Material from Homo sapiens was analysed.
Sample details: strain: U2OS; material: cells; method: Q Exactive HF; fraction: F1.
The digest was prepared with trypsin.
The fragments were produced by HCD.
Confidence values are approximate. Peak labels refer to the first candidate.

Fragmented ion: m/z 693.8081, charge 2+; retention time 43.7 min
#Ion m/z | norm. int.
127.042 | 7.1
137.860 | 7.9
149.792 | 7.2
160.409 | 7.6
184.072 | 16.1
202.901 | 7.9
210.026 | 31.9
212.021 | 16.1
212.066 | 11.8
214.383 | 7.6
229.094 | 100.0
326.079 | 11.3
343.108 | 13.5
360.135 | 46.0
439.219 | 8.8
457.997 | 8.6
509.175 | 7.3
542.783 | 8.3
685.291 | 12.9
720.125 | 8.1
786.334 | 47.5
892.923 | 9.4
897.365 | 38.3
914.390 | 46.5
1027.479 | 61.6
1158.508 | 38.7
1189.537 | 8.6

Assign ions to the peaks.
  439.219 y3
  685.291 y5
  786.334 y6
  914.390 y7
  1027.479 y8
  1158.508 y9
  229.094 b2
  360.135 b3
  897.365 y7-NH3
  212.066 b2-NH3
  343.108 b3-NH3

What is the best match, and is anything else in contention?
{"NNMLQTMDYEK": "firm"}

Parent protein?
Zinc finger protein 518A (ZNF518A, Q6AHZ1), residues 538 to 548.

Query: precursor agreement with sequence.
A theoretical m/z of 693.8050 puts the error at +4.4 ppm.

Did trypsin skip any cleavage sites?
Zero missed sites.

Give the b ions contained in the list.
b2 and b3.